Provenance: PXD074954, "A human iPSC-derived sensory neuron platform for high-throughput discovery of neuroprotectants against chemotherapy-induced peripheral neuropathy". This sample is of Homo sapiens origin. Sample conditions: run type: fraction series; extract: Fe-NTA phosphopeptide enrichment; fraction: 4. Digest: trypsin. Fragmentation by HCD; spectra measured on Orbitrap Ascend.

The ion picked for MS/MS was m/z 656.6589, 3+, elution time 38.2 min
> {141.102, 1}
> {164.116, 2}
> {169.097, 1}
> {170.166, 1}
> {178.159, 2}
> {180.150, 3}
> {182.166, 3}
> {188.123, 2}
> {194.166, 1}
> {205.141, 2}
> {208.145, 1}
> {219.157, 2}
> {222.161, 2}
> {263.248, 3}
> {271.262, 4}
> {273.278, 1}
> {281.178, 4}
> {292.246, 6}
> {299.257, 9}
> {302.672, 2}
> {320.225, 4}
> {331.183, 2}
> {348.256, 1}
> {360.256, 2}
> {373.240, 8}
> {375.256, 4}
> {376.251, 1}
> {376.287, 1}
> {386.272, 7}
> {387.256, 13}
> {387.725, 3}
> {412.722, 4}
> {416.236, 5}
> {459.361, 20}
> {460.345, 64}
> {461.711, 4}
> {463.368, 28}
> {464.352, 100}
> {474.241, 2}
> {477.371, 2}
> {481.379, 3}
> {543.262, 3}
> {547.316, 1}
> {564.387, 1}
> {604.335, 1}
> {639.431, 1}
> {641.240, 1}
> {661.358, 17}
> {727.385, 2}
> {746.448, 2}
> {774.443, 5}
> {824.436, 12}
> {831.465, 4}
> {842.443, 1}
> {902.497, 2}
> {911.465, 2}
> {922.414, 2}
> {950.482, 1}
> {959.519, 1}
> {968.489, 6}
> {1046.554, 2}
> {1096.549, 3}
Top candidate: (tmtpro)-AGGGGGLGAGSPALS(ph)GGQGR [99%]
Modified residues: a TMTpro tag on the N-terminus and phosphorylation on S15; Theoretical neutral mass: 1966.9547 Da; Mass error: +0.1 ppm; Matched intensity: 19%; Bonds covered: 11 of 19; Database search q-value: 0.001; Organism: Homo sapiens; Measured neutral mass: 1966.955 Da
Interpreted peaks:
661.358: b6
824.436: y9-H3PO4
968.489: y11-H3PO4
774.443: b7
831.465: b8
412.722: y9-H3PO4++
461.711: y9++
543.262: y6-H3PO4
1096.549: y13-H3PO4
922.414: y9
727.385: y8-H3PO4
1046.554: b11
902.497: b9
911.465: y10-H3PO4
474.241: y5
746.448: a7
348.256: a1
641.240: y6
959.519: b10
604.335: b5
376.251: b1
547.316: b4